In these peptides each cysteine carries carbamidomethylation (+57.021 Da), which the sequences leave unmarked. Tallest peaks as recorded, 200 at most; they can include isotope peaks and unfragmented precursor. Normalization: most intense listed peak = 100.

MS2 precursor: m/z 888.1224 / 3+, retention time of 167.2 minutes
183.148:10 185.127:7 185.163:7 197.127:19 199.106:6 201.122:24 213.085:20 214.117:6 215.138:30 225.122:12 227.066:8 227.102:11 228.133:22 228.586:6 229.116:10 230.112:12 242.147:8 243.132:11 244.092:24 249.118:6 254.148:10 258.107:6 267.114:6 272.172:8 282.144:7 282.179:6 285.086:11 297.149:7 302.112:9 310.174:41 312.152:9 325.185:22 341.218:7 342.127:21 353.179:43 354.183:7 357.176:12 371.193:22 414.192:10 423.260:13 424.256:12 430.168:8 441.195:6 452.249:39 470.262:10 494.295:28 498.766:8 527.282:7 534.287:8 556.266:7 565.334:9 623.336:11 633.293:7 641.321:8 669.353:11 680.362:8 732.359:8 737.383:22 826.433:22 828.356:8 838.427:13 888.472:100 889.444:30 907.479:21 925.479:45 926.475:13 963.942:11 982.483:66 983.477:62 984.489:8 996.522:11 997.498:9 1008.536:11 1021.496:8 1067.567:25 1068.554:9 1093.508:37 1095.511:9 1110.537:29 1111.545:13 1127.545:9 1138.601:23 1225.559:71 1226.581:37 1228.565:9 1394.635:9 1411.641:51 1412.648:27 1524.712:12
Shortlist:
* ELGAVIDQVAAALWDQGSTNEALYK	0.90
Calculated monoisotopic mass: 2661.3286 Da
Mass error: +6.3 ppm
Cleavages seen: 18 of 24
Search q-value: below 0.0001
Protein match: Atlastin-1 (Atl1, Q8BH66)
Location: 502-526
Protein's organism: Mus musculus
Measured neutral mass: 2661.345 Da
Residues the ladder does not order: E1-L2, G3-A4, I6-Q8, V9-A10, Y24-K25
Annotation: 1225.559 (y11); 982.483 (y9); 983.477 (y9 M+1); 1411.641 (y12); 925.479 (y8); 353.179 (b4-H2O); 310.174 (y2); 452.249 (b5-H2O); 1093.508 (y10-NH3); 215.138 (a2); 1110.537 (y10); 494.295 (y4); 1412.648 (y12 M+1); 1067.567 (b11); 201.122 (int ID-CO); 244.092 (int DQ); 1138.601 (b12); 826.433 (b8); 371.193 (b4); 737.383 (y6); 228.133 (int QV); 907.479 (b9-H2O); 423.260 (y3); 926.475 (y8 M+1); 1111.545 (y10 M+1); 838.427 (y7); 357.176 (int IDQ); 225.122 (b2-H2O); 1524.712 (y13); 996.522 (b10); 623.336 (y5); 243.132 (b2); 229.116 (int ID); 470.262 (b5); 302.112 (int WD); 1394.635 (y12-NH3); 565.334 (b6-H2O); 242.147 (int LGA); 984.489 (y9 M+2); 680.362 (b7-H2O); 430.168 (int WDQ); 282.144 (b3-H2O); 341.218 (int LGAV); 354.183 (b4-H2O M+1); 185.127 (int AL); 214.117 (int AAA)

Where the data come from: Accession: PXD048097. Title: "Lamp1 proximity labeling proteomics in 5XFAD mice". The sample material stems from Mus musculus. Sample details: treatment: proximity labeling with Lamp1 bait. Proteolytic enzyme: trypsin. Spectra were acquired by HCD fragmentation; the instrument was Q Exactive.